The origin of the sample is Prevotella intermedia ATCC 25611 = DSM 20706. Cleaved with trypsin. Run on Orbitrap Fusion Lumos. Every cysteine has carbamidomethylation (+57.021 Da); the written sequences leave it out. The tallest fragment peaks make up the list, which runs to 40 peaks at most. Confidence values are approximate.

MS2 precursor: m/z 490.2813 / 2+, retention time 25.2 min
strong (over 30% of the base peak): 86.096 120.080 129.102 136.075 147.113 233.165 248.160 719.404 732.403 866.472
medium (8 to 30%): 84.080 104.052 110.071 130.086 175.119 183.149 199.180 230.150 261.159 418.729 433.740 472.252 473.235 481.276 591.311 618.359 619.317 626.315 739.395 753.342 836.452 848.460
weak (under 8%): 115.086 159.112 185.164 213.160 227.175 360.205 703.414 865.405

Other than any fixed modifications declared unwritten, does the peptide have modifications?
No, none to report.

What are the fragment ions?
84.08	Imm-K-NH3
86.10	Imm-L/I
120.08	Imm-F
129.10	y1-H2O
130.09	y1-NH3
147.11	y1
230.15	y2-H2O
233.17	a2
248.16	y2
261.16	b2
360.21	y6 2+
433.74	y7 2+
472.25	internal-TVRD
481.28	parent-H2O 2+
618.36	y5
719.40	y6
732.40	b6
848.46	y7-H2O
866.47	y7

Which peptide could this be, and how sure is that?
LFTVRDTK
P(correct): 0.99

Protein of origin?
Nuclease (nucA, A0A140JTF2), residues 148 to 155; the same sequence is also encoded elsewhere (other genes: 1).

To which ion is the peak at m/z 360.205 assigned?
m/z 360.205 is labelled y6 2+, which refers to the last 6 residues (TVRDTK), charge 2+.